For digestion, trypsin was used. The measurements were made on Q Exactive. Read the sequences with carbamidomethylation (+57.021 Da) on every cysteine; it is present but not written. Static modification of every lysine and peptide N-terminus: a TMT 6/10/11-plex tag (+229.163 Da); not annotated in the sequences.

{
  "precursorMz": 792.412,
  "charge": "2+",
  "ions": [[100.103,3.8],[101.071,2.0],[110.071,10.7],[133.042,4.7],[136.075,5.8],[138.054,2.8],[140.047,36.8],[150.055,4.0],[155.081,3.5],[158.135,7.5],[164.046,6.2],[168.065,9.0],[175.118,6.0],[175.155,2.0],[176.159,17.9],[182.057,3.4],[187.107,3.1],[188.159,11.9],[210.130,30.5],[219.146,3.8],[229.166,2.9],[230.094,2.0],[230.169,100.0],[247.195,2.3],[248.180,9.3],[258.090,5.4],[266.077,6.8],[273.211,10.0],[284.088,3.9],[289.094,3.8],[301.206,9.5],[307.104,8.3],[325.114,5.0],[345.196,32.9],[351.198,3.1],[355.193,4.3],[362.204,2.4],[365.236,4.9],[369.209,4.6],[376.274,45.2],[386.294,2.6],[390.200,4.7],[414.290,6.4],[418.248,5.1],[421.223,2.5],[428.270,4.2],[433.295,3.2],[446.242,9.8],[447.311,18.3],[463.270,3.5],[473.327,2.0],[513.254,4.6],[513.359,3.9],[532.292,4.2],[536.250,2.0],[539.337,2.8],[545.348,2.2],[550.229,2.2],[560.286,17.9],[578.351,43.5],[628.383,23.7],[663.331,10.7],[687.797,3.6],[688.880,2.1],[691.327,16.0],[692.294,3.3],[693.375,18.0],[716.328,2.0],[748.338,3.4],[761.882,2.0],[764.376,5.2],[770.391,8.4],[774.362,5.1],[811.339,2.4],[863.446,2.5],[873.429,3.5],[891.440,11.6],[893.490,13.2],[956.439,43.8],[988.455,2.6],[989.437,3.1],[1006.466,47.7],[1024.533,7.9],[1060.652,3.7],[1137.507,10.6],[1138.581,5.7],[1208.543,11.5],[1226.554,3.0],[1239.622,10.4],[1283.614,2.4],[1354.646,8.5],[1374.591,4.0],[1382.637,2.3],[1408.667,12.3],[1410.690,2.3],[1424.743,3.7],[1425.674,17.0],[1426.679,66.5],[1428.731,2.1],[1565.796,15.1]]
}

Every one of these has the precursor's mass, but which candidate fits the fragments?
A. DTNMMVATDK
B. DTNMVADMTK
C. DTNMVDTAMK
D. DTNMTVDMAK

Candidate D: DTNMTVDMAK.

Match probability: 99%
Matched peaks:
y1	376.274
y2	447.311
y3	578.351
y4	693.375
y6	893.490
y7	1024.533
y8	1138.581
y9	1239.622
b1	345.196
b2	446.242
b3	560.286
b4	691.327
b6	891.440
b7	1006.466
b8	1137.507
b9	1208.543
b5-H2O	774.362
b6-H2O	873.429
b7-H2O	988.455
b7-NH3	989.437
a2	418.248
a3	532.292
a4	663.331
a6	863.446
whole tag	230.169